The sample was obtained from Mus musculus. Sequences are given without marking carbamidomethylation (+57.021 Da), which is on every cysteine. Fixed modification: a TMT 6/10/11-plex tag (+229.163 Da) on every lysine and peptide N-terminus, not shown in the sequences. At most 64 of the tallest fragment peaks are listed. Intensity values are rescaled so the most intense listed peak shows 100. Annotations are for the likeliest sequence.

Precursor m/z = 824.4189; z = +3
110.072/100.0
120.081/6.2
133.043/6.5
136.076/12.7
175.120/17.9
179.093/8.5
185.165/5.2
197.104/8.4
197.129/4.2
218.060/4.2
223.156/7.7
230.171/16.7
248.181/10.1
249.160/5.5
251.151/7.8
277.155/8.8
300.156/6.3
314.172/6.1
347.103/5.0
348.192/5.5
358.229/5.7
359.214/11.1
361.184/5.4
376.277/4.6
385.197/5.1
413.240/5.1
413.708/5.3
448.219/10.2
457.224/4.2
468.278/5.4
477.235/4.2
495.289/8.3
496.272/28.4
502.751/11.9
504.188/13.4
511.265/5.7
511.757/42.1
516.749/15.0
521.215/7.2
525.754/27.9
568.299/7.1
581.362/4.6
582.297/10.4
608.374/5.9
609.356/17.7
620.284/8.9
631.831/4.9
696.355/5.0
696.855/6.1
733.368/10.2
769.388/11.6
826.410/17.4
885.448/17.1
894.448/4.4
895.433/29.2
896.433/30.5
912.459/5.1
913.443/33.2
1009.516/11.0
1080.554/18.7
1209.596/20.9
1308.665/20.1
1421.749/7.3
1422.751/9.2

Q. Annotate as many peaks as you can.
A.
175.120: y1
361.184: y3
521.215: y4
620.284: y5
733.368: y6
896.433: y7
1009.516: y8
1080.554: y9
1209.596: y10
1308.665: y11
1421.749: y12
359.214: b1
496.272: b2
609.356: b3
769.388: b4
385.197: b4++
826.410: b5
413.708: b5++
913.443: b6
457.224: b6++
525.754: b7++
582.297: b8++
631.831: b9++
696.355: b10++
504.188: y4-NH3
895.433: b6-H2O
448.219: b6-H2O++
516.749: b7-H2O++
468.278: a2
581.362: a3
885.448: a6
218.060: int CG
223.156: int HL-CO
249.160: int LY-CO
251.151: int HL
277.155: int LY
300.156: int VEA
314.172: int EAL
347.103: int CGE
348.192: int ALY
413.240: int LVEA
477.235: int EALY
110.072: H immonium
133.043: C(cam) immonium
136.076: Y immonium
230.171: intact tag
696.855: b10++ isotope
1422.751: y12 isotope

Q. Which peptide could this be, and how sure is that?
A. Q(+0.98)HLCGSHLVEALYLVCGER (near certain)

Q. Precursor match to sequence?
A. The computed m/z is 824.4173; the error is therefore +2.0 ppm.

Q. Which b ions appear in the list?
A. b1, b2, b3, b4, b5, b6, b7, b8, b9 and b10.

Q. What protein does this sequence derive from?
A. Insulin-2 (Ins2, P01326), residues 28 to 46.